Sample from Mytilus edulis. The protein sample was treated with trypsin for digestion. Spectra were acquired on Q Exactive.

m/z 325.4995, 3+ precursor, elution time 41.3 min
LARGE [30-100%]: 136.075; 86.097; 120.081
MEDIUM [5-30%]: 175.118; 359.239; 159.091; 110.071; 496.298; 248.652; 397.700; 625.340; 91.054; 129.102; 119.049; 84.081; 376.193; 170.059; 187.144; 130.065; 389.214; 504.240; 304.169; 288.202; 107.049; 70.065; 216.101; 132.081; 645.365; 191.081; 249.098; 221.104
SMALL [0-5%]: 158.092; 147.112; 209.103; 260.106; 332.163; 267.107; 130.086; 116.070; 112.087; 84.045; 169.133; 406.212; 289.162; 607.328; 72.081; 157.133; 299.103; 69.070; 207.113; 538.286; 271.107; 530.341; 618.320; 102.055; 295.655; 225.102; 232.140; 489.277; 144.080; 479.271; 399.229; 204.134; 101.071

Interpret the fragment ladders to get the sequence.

With m/z 325.4995 and charge 3+, the precursor has a neutral mass of 973.477 Da.

y series, read from the C-terminus, beginning at water plus a proton (19.018):
y1 175.118: +156.100 = R
y2 288.202: +113.084 = L/I
y3 359.239: +71.037 = A
y4 496.298: +137.059 = H
y5 625.340: +129.042 = E
How far from the last y ion to MH+? 349.14 = a gap (could be W + Y, in either order)

So far the sequence reads [gap 349.14]EHALR, with masses in place of the unread parts. L stands for leucine or isoleucine, which have the same mass.

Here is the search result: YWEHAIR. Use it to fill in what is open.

YW weighs 349.143, for the gap of 349.14.
Total: 973.477 Da calculated, 973.477 Da from the precursor.

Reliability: very strong
Labelled peaks: 175.118 y1, 288.202 y2, 359.239 y3, 496.298 y4, 248.652 y4++, 625.340 y5, 406.212 y6++, 158.092 y1-NH3, 479.271 y4-NH3, 607.328 y5-H2O, 304.169 y5-H2O++, 397.700 y6-NH3++, 209.103 int(HA), 249.098 int(EH-H2O), 267.107 int(EH), 84.045 immonium E-H2O, 86.097 immonium L/I, 102.055 immonium E, 110.071 immonium H, 112.087 immonium R-NH3, 136.075 immonium Y, 159.091 immonium W